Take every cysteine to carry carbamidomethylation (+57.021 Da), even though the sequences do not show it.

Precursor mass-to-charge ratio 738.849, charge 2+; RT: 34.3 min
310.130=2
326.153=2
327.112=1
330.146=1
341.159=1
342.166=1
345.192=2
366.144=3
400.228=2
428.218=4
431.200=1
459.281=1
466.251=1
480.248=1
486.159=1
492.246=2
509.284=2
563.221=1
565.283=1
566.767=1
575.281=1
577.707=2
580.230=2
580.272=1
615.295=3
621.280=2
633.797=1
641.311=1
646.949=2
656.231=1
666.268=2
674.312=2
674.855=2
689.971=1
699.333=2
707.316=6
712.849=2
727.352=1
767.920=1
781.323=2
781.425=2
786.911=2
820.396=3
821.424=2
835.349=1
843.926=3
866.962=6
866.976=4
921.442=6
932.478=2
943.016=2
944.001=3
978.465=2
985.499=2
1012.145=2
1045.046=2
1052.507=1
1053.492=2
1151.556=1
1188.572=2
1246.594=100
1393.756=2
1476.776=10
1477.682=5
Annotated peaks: [(707.32, "y_6"), (820.40, "y_7"), (921.44, "y_8"), (1052.51, "y_9"), (575.28, "y_10^2"), (1246.59, "y_11"), (674.31, "y_12^2"), (566.77, "y_10-17^2"), (615.30, "y_11-17^2"), (326.15, "int PPM"), (330.15, "int PMT")]
Candidate: ETPPMTLSEAMNR
Certainty: almost certain
Calculated mass: 1475.6748 Da
Intensity explained: 54%
Bond coverage: 7 of 12
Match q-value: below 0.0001
Protein match: PAS-containing EAL phosphodiesterase (CCNA_01140, A0A0H3C782)
Organism: Caulobacter vibrioides

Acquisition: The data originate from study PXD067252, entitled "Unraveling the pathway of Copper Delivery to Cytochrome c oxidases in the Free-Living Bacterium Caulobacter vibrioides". Source species: Caulobacter vibrioides NA1000. Cleavage enzyme: trypsin. MS/MS acquired on timsTOF Pro.